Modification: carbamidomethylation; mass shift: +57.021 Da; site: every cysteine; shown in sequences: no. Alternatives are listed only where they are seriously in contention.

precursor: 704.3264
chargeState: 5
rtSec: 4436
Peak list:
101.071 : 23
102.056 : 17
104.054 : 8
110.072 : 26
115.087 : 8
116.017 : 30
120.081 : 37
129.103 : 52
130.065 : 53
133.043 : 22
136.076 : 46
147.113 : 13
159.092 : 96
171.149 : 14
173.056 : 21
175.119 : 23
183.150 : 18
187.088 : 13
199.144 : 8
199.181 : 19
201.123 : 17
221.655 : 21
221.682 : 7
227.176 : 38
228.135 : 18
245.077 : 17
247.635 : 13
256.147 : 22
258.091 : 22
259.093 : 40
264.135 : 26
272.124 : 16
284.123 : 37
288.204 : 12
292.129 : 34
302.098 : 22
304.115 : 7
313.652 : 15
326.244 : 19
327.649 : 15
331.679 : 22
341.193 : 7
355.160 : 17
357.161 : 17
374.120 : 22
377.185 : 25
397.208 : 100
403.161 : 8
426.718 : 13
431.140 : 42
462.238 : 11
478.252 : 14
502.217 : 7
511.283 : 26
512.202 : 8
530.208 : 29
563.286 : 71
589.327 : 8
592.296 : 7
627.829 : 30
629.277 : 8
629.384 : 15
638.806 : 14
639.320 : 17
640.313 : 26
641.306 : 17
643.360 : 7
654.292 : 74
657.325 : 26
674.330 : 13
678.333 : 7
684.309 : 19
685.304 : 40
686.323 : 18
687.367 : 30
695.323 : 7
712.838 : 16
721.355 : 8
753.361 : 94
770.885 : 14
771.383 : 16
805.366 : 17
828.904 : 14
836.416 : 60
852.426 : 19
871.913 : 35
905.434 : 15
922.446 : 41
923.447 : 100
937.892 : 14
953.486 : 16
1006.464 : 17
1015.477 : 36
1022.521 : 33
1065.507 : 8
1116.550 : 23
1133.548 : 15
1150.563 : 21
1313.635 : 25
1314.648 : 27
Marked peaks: y1+ +K at 147.113, y3+ +GH at 341.193, y4+ +H at 478.252, y5+ +N at 592.296, y7+ +PF at 836.416, y8+ +S at 923.447, y9+ +V at 1022.521, y10+ +Q at 1150.563, y11+ +Y at 1313.635, y11++ at 657.325, y12++ +Q at 721.355, y13++ +V at 770.885, y15++ +SD at 871.913, y16++ +T at 922.446, y17++ +W at 1015.477, y19+++ +EV at 753.361, y1-H2O+ at 129.103, y8-H2O+ at 905.434, y10-NH3+ at 1133.548, y12-NH3++ at 712.838, y17-H2O++ at 1006.464, int VGD at 272.124, int GDE at 302.098, int TSD at 304.115, int PCV at 357.161, int DEE at 374.120, int GDEE at 431.140, Imm-Q at 101.071, Imm-E at 102.056, Imm-M at 104.054, Imm-H at 110.072, Imm-F at 120.081, Imm-C(cam) at 133.043, Imm-Y at 136.076, Imm-W at 159.092, y13++ isotope at 771.383, y11+ isotope at 1314.648
Peptide: (+43.01)-M(+15.99)EAIPCVVGDEEVWTSDVQYQVSPFNHGHK
Chance of being right: 90%
Mods: carbamylation on the N-terminus and oxidation on M1 | Molecular formula: C153H225N41O51S2 | Matched intensity: 44% | Backbone bonds with an ion: 15 of 29 | Species: Homo sapiens | Neutral mass: 3516.596 Da | Residues whose order the peaks leave open: M1-E11, E12-V13, S16-D17, P24-F25, G28-H29

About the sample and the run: This one is from Homo sapiens. The sample: material: liver tissue; method: LC-MS/MS, Q Exactive HF. Peptides were produced with trypsin as the protease. Acquired with HCD fragmentation.